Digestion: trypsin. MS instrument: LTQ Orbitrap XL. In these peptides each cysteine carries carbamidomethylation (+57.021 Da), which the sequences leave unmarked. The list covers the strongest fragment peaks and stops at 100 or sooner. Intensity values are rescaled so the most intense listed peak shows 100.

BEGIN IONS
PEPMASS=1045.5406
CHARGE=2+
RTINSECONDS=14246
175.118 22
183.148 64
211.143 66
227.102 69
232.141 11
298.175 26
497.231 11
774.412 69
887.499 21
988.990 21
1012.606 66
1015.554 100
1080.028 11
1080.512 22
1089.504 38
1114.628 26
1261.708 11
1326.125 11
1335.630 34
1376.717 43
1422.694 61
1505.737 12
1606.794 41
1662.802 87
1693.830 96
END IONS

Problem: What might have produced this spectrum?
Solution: LPSVSTEDFVQISENVLGR [99%]

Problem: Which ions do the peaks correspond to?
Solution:
* 175.118 = y1
* 183.148 = a2
* 211.143 = b2
* 232.141 = y2
* 298.175 = b3
* 774.412 = y7
* 887.499 = y8
* 988.990 = y18++
* 1015.554 = y9
* 1114.628 = y10
* 1261.708 = y11
* 1376.717 = y12
* 1505.737 = y13
* 1606.794 = y14
* 1693.830 = y15

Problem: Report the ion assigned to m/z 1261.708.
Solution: At m/z 1261.708 the ion is y11, which denotes the last 11 residues (FVQISENVLGR), charge 1+.

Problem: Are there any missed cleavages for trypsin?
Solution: Missed cleavages: none.

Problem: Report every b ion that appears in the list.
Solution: b2 and b3.